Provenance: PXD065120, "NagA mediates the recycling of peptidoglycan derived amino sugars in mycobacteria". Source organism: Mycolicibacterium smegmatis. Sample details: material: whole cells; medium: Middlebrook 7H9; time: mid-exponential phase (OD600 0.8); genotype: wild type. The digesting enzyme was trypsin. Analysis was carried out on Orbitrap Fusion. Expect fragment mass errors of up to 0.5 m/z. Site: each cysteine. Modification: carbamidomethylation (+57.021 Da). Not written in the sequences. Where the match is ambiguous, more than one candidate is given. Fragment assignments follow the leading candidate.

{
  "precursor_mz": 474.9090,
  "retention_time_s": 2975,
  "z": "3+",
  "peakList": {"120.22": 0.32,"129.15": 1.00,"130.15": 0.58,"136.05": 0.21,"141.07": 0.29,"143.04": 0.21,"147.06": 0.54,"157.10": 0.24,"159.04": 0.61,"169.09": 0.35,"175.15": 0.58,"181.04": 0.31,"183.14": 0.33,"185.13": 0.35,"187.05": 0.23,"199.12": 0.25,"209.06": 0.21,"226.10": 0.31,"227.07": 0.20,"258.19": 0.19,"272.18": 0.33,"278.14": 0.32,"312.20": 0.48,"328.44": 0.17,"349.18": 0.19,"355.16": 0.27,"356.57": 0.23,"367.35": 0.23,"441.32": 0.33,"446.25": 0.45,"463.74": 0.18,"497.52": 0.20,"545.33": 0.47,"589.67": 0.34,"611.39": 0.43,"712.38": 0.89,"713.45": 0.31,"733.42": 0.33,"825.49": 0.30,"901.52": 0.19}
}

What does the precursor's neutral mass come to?
1421.705 Da, found by subtracting 1.00728 from the m/z and multiplying the difference by 3.

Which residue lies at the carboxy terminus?
The residue is arginine (R).

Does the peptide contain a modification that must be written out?
No reportable modification.

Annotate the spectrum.
mz,ion
157.10,y1-H2O
159.04,imm. W
175.15,y1
226.10,b2-H2O
312.20,y2
356.57,b6++ or y6++
441.32,y3
497.52,y8-H2O++
611.39,y5
712.38,y6
713.45,y6 isotope
825.49,y7

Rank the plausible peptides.
ENPAWITGIEHR
How sure: 0.99

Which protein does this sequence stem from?
Lipid transfer protein or keto acyl-CoA thiolase Ltp4 (MSMEI_5762, I7GF46), residues 229 to 240; it is shared, with other genes numbering 1.

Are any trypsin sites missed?
None were missed.

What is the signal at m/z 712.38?
What appears at m/z 712.38 is y6, namely the last 6 residues (TGIEHR), charge 1+.

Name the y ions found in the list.
y1, y2, y3, y5, y6 and y7.